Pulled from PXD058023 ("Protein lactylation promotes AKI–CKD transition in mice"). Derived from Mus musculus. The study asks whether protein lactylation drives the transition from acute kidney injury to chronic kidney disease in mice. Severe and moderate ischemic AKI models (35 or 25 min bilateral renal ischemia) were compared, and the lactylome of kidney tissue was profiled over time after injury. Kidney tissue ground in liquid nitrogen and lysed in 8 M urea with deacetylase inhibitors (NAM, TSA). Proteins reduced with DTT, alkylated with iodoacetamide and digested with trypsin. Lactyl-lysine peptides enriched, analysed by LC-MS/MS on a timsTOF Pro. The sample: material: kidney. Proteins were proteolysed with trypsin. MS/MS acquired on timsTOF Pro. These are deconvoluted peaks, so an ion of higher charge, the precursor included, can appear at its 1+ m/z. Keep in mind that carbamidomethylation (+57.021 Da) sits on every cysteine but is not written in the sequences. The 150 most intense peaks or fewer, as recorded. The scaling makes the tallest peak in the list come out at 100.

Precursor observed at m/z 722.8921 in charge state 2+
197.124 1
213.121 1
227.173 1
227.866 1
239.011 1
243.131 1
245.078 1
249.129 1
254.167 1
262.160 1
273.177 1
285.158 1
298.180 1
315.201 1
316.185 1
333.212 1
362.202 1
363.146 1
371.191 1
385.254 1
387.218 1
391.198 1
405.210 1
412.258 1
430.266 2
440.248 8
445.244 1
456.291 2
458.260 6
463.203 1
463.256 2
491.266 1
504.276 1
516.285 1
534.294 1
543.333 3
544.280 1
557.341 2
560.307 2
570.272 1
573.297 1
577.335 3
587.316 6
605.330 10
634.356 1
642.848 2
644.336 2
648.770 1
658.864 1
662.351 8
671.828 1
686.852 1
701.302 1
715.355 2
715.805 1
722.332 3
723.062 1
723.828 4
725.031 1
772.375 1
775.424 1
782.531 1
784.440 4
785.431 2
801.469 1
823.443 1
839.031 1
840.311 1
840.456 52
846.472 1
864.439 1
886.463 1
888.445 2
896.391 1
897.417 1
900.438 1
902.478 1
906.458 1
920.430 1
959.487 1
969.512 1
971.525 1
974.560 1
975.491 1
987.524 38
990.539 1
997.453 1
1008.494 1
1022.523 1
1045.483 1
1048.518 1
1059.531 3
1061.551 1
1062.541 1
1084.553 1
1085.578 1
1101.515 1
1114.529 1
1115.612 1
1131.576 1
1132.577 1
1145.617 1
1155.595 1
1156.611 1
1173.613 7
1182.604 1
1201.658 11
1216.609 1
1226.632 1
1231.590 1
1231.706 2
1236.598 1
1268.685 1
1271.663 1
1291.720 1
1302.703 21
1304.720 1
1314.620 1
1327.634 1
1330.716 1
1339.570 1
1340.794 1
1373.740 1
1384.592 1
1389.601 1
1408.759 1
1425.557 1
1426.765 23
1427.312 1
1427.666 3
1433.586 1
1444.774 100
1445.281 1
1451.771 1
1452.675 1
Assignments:
mz,ion
385.254,y3
456.291,y4
557.341,y5
840.456,y8
987.524,y9
1201.658,y10
1302.703,y11
1373.740,y12
458.260,b4
605.330,b5
662.351,b6
888.445,b8
1173.613,b11
969.512,y9-H2O
642.848,y11-H2O(2+)
440.248,b4-H2O
644.336,b6-H2O
1155.595,b11-H2O
430.266,a4
577.335,a5
634.356,a6
1145.617,a11
1444.774,prec
316.185,TK(hib) internal
445.244,TK(hib)F-H2O internal
463.256,TK(hib)F internal
534.294,ATK(hib)F internal
Candidate peptides:
- AATK(hib)FGPETAIPR [0.90]
Molecular formula: C65H105N17O20
Matched intensity: 73%
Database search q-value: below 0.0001
Protein: Coenzyme Q-binding protein COQ10 homolog B, mitochondrial (Coq10a, E9Q3H6)
Organism: Mus musculus
Neutral mass: 1443.770 Da